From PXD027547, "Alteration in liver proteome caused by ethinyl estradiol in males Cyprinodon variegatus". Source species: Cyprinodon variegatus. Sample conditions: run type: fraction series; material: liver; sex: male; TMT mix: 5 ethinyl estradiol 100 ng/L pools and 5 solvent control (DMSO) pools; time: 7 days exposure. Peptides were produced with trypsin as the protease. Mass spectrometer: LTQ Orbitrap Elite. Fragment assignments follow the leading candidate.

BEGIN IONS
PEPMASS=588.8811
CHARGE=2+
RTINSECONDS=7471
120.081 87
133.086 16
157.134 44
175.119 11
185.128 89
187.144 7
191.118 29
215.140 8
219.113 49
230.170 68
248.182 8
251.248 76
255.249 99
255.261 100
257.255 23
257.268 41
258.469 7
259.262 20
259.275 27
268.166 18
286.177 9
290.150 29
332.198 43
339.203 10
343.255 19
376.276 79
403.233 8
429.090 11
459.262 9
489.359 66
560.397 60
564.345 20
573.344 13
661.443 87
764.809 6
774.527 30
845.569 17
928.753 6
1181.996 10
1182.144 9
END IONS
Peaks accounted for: immonium F = 120.081 | a2 = 157.134 | b2 = 185.128 | internal IT-CO = 187.144 | internal AF-CO = 191.118 | internal IT = 215.140 | internal AF = 219.113 | cleaved tag = 230.170 | internal AIT-H2O = 268.166 | internal AIT = 286.177 | internal AFA = 290.150 | b3 = 332.198 | y1 = 376.276 | b4 = 403.233 | y2 = 489.359 | y3 = 560.397 | y4 = 661.443 | y5 = 774.527 | y6 = 845.569
Match: IAFAITAIK(tmt)
Probability correct: 99%
PTMs: a TMT 6/10/11-plex tag on K9
Theoretical neutral mass: 1175.7481 Da
Matched intensity: 60%
Bonds covered: 7 of 8
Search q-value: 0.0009
Protein: Small ribosomal subunit protein uS13 (A0A3Q2CSD2)
Species: Cyprinodon variegatus